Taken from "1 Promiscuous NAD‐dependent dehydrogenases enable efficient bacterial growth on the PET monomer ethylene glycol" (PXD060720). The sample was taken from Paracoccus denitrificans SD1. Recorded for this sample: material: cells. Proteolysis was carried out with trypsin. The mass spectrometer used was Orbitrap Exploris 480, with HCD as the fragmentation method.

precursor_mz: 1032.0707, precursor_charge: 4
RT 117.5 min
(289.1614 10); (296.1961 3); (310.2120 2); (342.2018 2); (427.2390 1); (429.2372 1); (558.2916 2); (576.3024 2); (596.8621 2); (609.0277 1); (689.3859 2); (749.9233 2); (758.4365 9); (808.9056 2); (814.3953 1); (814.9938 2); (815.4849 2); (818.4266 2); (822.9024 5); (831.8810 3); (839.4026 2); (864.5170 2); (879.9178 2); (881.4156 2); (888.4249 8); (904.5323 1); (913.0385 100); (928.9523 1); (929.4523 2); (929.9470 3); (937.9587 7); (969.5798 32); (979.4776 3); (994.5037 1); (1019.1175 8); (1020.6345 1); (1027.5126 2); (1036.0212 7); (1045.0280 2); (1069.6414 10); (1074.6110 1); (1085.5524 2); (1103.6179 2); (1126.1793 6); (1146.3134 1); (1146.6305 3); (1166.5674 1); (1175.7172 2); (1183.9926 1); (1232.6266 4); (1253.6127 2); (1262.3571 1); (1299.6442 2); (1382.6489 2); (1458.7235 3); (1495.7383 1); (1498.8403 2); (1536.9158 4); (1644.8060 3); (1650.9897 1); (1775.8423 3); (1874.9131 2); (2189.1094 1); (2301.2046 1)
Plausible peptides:
  IVESFLESGNRPEWMVLTVIPVIPPELRPLVPLDGGR, 0.99
Monoisotopic mass: 4124.2496 Da | Share of listed intensity explained: 85% | Backbone bonds with an ion: 18 of 36 | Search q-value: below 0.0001 | Taxon: Paracoccus denitrificans
Assigned peaks:
(289.1614 10) "y3+"; (296.1961 3) "?"; (310.2120 2) "internal VIP"; (342.2018 2) "b3+"; (427.2390 1) "?"; (429.2372 1) "b4+"; (558.2916 2) "b5-H2O+"; (576.3024 2) "b5+"; (596.8621 2) "y11++"; (609.0277 1) "y17+++"; (689.3859 2) "b6+"; (749.9233 2) "y14-NH3++"; (758.4365 9) "y14++"; (808.9056 2) "?"; (814.3953 1) "b14-NH3++"; (814.9938 2) "?"; (815.4849 2) "?"; (818.4266 2) "b7+"; (822.9024 5) "b14++"; (831.8810 3) "?"; (839.4026 2) "?"; (864.5170 2) "y16++"; (879.9178 2) "b15-NH3++"; (881.4156 2) "?"; (888.4249 8) "b15++"; (904.5323 1) "y17-NH3++"; (913.0385 100) "y17++"; (928.9523 1) "b16-H2O++"; (929.4523 2) "b16-NH3++"; (929.9470 3) "b16-NH3++ isotope"; (937.9587 7) "b16++"; (969.5798 32) "y18++"; (979.4776 3) "?"; (994.5037 1) "b17++"; (1019.1175 8) "y19++"; (1020.6345 1) "?"; (1027.5126 2) "?"; (1036.0212 7) "b18-H2O++"; (1045.0280 2) "b18++"; (1069.6414 10) "y20++"; (1074.6110 1) "?"; (1085.5524 2) "b19-H2O++"; (1103.6179 2) "?"; (1126.1793 6) "y21++"; (1146.3134 1) "?"; (1146.6305 3) "?"; (1166.5674 1) "?"; (1175.7172 2) "y22++"; (1183.9926 1) "y32+++"; (1232.6266 4) "b11+"; (1253.6127 2) "?"; (1262.3571 1) "?"; (1299.6442 2) "?"; (1382.6489 2) "?"; (1458.7235 3) "b13+"; (1495.7383 1) "?"; (1498.8403 2) "y14-NH3+"; (1536.9158 4) "?"; (1644.8060 3) "b14+"; (1650.9897 1) "?"; (1775.8423 3) "b15+"; (1874.9131 2) "b16+"; (2189.1094 1) "?"; (2301.2046 1) "b20+"